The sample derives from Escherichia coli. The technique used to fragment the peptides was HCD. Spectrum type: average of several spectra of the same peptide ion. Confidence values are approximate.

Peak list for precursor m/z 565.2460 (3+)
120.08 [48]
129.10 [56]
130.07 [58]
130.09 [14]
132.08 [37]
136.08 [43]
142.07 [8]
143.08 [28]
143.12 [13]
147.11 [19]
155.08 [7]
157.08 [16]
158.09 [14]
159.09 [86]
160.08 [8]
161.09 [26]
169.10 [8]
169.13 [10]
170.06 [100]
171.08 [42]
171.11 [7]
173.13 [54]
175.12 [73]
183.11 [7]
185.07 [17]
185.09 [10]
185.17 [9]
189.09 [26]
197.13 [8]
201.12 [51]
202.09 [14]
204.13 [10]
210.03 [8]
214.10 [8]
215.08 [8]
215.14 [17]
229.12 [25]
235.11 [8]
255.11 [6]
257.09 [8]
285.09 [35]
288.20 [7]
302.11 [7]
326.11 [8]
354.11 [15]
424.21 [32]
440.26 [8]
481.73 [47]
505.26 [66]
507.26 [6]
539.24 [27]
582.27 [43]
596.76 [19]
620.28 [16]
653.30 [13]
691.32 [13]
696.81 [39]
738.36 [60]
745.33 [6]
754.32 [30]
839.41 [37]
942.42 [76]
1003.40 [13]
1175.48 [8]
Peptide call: WDSLDDDRAN[Deamidated]GC[Carbamidomethyl]IR
Estimated probability: 0.99
Formula: C68H104N22O27S | Calculated mass: 1692.7162 Da
Labelled peaks: imm W at 159.09, y1 at 175.12, y4 at 505.26, y8^2 at 481.73, y12^2 at 696.81, y7^2 at 424.21, y13^2 at 754.32, y9^2 at 539.24, y10^2 at 596.76, y5 at 620.28, y1-NH3 at 158.09, y6 at 691.32, y11^2 at 653.30, y10-NH3 at 1175.48, b2 at 302.11, y2 at 288.20, y13-H2O^2 at 745.33